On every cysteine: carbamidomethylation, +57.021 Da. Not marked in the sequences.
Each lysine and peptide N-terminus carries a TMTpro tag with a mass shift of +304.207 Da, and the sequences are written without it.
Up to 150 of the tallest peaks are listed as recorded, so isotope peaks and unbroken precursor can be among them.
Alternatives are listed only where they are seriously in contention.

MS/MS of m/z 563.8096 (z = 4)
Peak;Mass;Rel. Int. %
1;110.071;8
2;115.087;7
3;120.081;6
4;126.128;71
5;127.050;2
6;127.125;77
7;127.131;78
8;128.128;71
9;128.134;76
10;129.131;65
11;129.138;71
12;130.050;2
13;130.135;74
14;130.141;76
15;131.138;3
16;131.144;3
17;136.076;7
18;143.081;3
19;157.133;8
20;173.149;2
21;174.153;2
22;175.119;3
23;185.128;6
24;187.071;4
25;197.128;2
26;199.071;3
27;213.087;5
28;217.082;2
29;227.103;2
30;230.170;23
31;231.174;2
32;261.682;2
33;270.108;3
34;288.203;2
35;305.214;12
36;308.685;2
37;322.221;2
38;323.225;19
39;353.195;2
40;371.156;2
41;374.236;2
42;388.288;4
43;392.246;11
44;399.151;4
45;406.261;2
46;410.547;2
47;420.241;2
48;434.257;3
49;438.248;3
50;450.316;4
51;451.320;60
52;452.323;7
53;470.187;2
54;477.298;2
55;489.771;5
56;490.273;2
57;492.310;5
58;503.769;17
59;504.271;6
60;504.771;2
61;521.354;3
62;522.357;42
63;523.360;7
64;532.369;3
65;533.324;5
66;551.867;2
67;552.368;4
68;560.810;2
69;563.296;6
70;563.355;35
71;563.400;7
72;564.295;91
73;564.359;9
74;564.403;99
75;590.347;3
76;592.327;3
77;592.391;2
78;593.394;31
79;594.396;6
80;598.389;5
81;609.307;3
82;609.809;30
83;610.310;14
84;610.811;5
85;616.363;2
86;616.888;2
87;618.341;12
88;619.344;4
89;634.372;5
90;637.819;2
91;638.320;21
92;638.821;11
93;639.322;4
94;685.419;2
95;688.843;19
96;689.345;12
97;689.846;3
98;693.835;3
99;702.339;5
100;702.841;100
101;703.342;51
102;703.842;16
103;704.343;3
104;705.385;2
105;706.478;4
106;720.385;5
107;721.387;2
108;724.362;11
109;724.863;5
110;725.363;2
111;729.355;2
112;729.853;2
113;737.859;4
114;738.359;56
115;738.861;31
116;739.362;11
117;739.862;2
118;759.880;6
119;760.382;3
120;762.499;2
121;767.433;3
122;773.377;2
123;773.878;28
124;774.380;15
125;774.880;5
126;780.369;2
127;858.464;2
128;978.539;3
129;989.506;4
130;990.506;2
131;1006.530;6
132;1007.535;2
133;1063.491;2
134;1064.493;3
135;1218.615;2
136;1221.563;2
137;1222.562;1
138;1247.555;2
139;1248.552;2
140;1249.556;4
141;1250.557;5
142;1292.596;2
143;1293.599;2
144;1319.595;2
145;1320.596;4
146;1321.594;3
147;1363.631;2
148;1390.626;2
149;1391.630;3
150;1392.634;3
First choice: ERDLGMPDGEAALAAK, very high
Modifications: only the fixed ones
Formula: C84[13C]14H164N22[15N]4O31S
Share of listed intensity explained: 70%
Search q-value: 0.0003
From protein: KN motif and ankyrin repeat domain-containing protein 2 (KANK2, Q63ZY3)
Species: Homo sapiens
Measured neutral mass: 2251.209 Da
Explained peaks: 115.087 -> internal AA-CO; 126.128 -> reporter ion; 127.125 -> reporter ion; 127.131 -> reporter ion; 128.128 -> reporter ion; 128.134 -> reporter ion; 129.131 -> reporter ion; 129.138 -> reporter ion; 130.135 -> reporter ion; 130.141 -> reporter ion; 131.138 -> reporter ion; 131.144 -> reporter ion; 143.081 -> internal AA; 157.133 -> internal AL-CO; 185.128 -> internal AL; 187.071 -> internal GE; 213.087 -> internal PD; 261.682 -> y2 2+; 270.108 -> internal PDG; 305.214 -> whole tag; 353.195 -> b3 2+; 399.151 -> internal PDGE; 406.261 -> a1; 434.257 -> b1; 438.248 -> b5 2+; 451.320 -> y1; 452.323 -> y1 isotope; 470.187 -> internal PDGEA; 503.769 -> b6 2+; 504.271 -> b6 2+ isotope; 504.771 -> b6 2+ 2nd isotope; 522.357 -> y2; 523.360 -> y2 isotope; 593.394 -> y3; 594.396 -> y3 isotope; 609.809 -> b8 2+; 610.310 -> b8 2+ isotope; 610.811 -> b8 2+ 2nd isotope; 638.320 -> b9 2+; 638.821 -> b9 2+ isotope; 639.322 -> b9 2+ 2nd isotope; 693.835 -> b10-H2O 2+; 702.841 -> b10 2+; 703.342 -> b10 2+ isotope; 703.842 -> b10 2+ 2nd isotope; 704.343 -> b10 2+ 3rd isotope; 705.385 -> b3; 706.478 -> y4; 729.355 -> b11-H2O 2+; 729.853 -> b11-H2O 2+ isotope; 738.359 -> b11 2+; 738.861 -> b11 2+ isotope; 739.362 -> b11 2+ 2nd isotope; 739.862 -> b11 2+ 3rd isotope; 773.878 -> b12 2+; 774.380 -> b12 2+ isotope; 774.880 -> b12 2+ 2nd isotope; 858.464 -> b5-NH3; 978.539 -> a6; 989.506 -> b6-NH3; 990.506 -> b6-NH3 isotope; 1006.530 -> b6; 1007.535 -> b6 isotope; 1218.615 -> b8

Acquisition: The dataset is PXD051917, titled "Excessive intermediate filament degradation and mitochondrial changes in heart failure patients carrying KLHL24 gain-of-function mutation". Origin (species): Homo sapiens. Proteins were digested with trypsin. Mass spectrometer Orbitrap Exploris 480, fragmentation HCD.